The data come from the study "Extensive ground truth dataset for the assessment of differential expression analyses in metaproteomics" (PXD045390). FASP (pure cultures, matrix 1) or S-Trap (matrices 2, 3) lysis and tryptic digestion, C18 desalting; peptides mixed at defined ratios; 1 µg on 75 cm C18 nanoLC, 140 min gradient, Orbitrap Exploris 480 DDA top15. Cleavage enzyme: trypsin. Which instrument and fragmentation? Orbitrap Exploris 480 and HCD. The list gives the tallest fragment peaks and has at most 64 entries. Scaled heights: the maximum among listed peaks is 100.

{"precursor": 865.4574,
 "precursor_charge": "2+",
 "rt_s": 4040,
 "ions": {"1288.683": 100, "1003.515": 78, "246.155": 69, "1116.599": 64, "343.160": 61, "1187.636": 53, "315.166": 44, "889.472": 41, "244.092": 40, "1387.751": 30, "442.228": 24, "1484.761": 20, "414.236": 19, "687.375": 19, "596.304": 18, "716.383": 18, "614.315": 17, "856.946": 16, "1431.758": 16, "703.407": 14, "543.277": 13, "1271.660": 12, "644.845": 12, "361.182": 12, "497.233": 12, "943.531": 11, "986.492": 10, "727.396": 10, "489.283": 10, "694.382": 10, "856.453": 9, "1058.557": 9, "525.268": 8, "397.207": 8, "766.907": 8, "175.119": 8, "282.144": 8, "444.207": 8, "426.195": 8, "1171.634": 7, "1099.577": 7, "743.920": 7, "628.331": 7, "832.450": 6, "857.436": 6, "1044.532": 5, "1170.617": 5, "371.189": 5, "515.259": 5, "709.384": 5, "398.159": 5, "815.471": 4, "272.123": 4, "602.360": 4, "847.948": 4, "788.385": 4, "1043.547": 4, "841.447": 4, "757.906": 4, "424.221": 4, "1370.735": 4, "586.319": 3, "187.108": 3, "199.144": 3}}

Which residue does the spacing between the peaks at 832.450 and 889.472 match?
The gap is 57.022, which matches glycine (G), residue mass 57.021.

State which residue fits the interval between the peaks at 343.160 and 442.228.
gap=99.068; residue=valine (V); residue mass=99.068

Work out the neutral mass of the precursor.
Take the m/z, subtract 1.00728, multiply what remains by 2, and you get 1728.900 Da.

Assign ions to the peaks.
175.119 (y(1)); 199.144 (internal VV); 244.092 (b(3)); 246.155 (y(2)); 272.123 (internal GDV); 315.166 (a(4)); 343.160 (b(4)); 361.182 (y(3)); 371.189 (internal GDVV); 414.236 (a(5)); 424.221 (b(5)-H2O); 442.228 (b(5)); 525.268 (b(6)-H2O); 543.277 (b(6)); 586.319 (a(7)); 596.304 (b(7)-H2O); 602.360 (y(5)); 614.315 (b(7)); 644.845 (y(12)++); 694.382 (y(13)++); 703.407 (y(6)); 709.384 (b(8)-H2O); 727.396 (b(8)); 743.920 (y(14)++); 832.450 (y(7)); 841.447 (b(9)); 856.453 (parent-H2O++); 856.946 (parent-NH3++); 889.472 (y(8)); 986.492 (y(9)-NH3); 1003.515 (y(9)); 1099.577 (y(10)-NH3); 1116.599 (y(10)); 1170.617 (y(11)-NH3); 1187.636 (y(11)); 1271.660 (y(12)-NH3); 1288.683 (y(12)); 1370.735 (y(13)-NH3); 1387.751 (y(13)); 1484.761 (b(15))

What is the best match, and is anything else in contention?
AGDVVTALNGETIKDAR (confidence 99%)

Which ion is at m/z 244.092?
m/z 244.092 is identified as b(3), representing the first 3 residues (AGD), charge 1+.

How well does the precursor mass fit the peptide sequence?
Theoretical m/z = 865.4576, thus error = -0.2 ppm.